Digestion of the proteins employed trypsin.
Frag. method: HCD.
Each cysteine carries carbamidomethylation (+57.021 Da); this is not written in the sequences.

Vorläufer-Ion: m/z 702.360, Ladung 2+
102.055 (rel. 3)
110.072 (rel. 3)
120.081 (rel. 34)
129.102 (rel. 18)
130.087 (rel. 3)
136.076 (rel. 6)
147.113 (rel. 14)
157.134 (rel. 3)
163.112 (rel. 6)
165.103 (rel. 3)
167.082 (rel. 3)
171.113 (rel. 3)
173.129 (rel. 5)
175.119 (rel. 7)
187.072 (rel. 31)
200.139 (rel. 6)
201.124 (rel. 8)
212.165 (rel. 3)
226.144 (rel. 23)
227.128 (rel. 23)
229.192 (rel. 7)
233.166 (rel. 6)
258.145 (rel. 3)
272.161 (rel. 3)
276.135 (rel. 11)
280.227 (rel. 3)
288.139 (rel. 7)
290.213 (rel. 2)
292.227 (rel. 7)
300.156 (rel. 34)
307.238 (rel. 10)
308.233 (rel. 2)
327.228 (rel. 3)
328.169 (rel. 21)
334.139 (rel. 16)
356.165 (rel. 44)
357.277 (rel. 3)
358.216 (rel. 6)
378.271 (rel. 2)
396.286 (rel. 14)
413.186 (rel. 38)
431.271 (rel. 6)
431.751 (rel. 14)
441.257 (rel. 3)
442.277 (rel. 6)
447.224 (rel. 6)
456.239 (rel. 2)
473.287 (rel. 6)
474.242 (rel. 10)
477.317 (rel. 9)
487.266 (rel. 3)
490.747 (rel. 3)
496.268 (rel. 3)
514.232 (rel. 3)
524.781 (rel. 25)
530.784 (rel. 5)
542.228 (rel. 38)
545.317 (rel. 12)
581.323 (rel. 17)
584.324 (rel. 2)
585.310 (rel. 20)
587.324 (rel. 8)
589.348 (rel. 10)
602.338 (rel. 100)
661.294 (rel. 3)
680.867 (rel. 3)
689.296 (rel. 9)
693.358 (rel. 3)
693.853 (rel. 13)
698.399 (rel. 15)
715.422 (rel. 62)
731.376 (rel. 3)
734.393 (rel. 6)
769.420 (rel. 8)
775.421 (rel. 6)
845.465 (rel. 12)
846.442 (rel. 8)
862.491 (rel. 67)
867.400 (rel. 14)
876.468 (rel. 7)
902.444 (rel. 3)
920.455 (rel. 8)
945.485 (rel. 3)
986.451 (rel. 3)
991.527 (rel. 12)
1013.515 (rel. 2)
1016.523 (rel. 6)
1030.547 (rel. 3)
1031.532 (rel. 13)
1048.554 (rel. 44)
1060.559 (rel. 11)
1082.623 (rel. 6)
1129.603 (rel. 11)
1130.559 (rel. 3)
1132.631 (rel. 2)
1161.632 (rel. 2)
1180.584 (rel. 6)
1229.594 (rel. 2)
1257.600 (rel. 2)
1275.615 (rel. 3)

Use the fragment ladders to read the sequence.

The uncharged mass of the precursor at m/z 702.360 (2+) is 1402.705 Da.

In the y series, reading runs from the C-terminus and begins at water plus a proton (19.018):
y1 147.113: +128.095 = K
y3 431.271: +284.158 = possibly Q + R (order not shown)
y4 545.317: +114.046 = N
y5 602.338: +57.021 = G
y6 715.422: +113.084 = L/I
y7 862.491: +147.069 = F
y8 991.527: +129.036 = E
y9 1048.554: +57.027 = G
y10 1161.632: +113.078 = L/I
Delta (MH+ - last y): 242.08 = a gap, not read here

b series, N-terminal residue first, counted from a proton (1.007):
b? 356.165: +355.158 = a gap, not read here
b? 413.186: +57.021 = G
b? 542.228: +129.042 = E
b? 689.296: +147.068 = F
b? 1257.600: +568.304 = a gap, not read here
Gap from the last b ion to MH+ - H2O: 128.10 = K

Partial sequence: [242.08]LGEFLGN[284.158]K. Any L could be I.

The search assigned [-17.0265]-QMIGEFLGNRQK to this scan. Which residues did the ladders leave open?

242.08 = [-17.0265]-QM (calculated 242.073)
284.158 = RQ (calculated 284.160)
Calculated mass 1402.703 Da; observed 1402.705 Da.

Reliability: near certain, 99%
Peak labels: {"y1": 147.113, "y3": 431.271, "y4": 545.317, "y5": 602.338, "y6": 715.422, "y6++": 358.216, "y7": 862.491, "y7++": 431.751, "y8": 991.527, "y8++": 496.268, "y9": 1048.554, "y9++": 524.781, "y10": 1161.632, "y10++": 581.323, "b3": 356.165, "b4": 413.186, "b5": 542.228, "b6": 689.296, "b11": 1257.600, "y1-H2O": 129.102, "y1-NH3": 130.087, "y2-NH3": 258.145, "y5-NH3": 585.310, "y6-NH3": 698.399, "y7-NH3": 845.465, "y8-H2O++": 487.266, "y9-H2O": 1030.547, "y9-NH3": 1031.532, "a3": 328.169, "a5": 514.232, "prec-H2O++": 693.358, "prec-NH3++": 693.853, "internal-IG": 171.113, "internal-GE": 187.072, "internal-IGE": 300.156, "internal-GEF": 334.139, "internal-LGNR": 441.257, "internal-IGEF": 447.224, "imm. E": 102.055, "imm. F": 120.081}